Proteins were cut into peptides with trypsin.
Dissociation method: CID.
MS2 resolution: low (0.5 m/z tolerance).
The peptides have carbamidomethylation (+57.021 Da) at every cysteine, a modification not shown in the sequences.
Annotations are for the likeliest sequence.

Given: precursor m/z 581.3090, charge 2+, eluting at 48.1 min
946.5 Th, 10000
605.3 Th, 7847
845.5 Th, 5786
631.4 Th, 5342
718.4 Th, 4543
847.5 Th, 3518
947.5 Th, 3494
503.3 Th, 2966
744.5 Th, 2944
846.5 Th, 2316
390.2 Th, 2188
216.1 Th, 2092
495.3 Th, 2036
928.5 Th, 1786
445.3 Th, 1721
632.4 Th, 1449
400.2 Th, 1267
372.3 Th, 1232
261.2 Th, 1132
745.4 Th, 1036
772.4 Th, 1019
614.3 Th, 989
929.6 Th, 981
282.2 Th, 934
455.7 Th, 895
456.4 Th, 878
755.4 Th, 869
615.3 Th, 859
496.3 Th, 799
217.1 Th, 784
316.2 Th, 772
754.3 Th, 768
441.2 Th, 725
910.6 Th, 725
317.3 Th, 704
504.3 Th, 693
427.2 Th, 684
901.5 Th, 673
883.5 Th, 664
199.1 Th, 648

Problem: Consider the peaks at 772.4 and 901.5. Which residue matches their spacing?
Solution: Between the peaks lies a gap of 129.1, matching glutamate (E), for which the residue mass is 129.0.

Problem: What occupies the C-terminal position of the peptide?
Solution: K, that is, lysine.

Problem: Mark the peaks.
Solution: 261.2 (y2), 390.2 (y3), 503.3 (y4), 631.4 (y5), 316.2 (y5(2+)), 744.5 (y6), 845.5 (y7), 946.5 (y8), 216.1 (b2), 772.4 (b7), 901.5 (b8), 614.3 (y5-NH3), 928.5 (y8-H2O), 199.1 (b2-NH3), 400.2 (b4-H2O), 754.3 (b7-H2O), 755.4 (b7-NH3), 883.5 (b8-H2O), 504.3 (y4 M+1), 632.4 (y5 M+1), 745.4 (y6 M+1), 846.5 (y7 M+1), 947.5 (y8 M+1)

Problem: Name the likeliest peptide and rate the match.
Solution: {"SQTTIQIENK": "99%"}

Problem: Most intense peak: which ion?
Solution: Ion y8 is the peak at m/z 946.5: the last 8 residues (TTIQIENK), charge 1+.

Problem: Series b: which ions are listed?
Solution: b2, b7 and b8.

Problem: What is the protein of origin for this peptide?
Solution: MBL fold metallo-hydrolase (B9G79_04775, A0A1Z3N653, Bdellovibrio bacteriovorus), residues 2 to 11.